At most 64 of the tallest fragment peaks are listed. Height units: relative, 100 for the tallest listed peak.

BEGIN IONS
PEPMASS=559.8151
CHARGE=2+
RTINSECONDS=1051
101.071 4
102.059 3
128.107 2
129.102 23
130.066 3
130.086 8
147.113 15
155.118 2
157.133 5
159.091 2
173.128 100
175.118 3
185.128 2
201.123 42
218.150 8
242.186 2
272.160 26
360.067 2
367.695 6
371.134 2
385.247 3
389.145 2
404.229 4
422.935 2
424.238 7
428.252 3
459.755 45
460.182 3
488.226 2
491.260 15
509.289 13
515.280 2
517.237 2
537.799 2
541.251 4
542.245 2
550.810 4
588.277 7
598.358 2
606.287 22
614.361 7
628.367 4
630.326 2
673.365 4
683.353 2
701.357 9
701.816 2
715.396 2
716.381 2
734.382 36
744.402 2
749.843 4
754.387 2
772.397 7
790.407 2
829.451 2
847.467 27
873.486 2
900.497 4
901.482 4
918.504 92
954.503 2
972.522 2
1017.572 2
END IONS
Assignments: 129.102 is y1-H2O | 130.086 is y1-NH3 | 147.113 is y1 | 157.133 is internal AL-CO | 159.091 is Imm-W | 173.128 is a2 | 185.128 is internal AL | 201.123 is b2 | 218.150 is y2 | 242.186 is internal LK | 272.160 is b3 | 367.695 is y6++ | 371.134 is internal DSW-H2O | 385.247 is b4 | 389.145 is internal DSW | 404.229 is y3 | 424.238 is y7++ | 428.252 is internal ALKD | 459.755 is y8++ | 460.182 is internal DSWA | 491.260 is y4 | 509.289 is y9++ | 517.237 is internal KDSW | 550.810 is precursor-H2O++ | 588.277 is y5-H2O | 606.287 is y5 | 628.367 is b6 | 715.396 is b7 | 734.382 is y6 | 829.451 is y7-H2O | 847.467 is y7 | 873.486 is a8 | 900.497 is y8-H2O | 901.482 is b8 | 918.504 is y8 | 954.503 is b9-H2O | 972.522 is b9 | 1017.572 is y9
Proposed peptide: TVALKDSWAK
Probability: 99%
Elemental formula: C51H83N13O15; Theoretical neutral mass: 1117.6132 Da; Intensity explained: 87%; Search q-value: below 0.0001; Protein: Glutamine--tRNA ligase (glnS, B2UNE7); Position in protein: 547-556; Organism: Akkermansia muciniphila; Residues whose order the peaks leave open: none

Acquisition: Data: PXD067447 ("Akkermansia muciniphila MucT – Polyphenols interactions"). The sample was obtained from Akkermansia muciniphila ATCC BAA-835. Recorded for this sample: strain: MucT (ATCC BAA-835); material: cells; medium: basal medium; treatment: vehicle control; time: 21 h. Proteins were digested with trypsin. Instrument used: Orbitrap Exploris 480. Fragmentation used: HCD.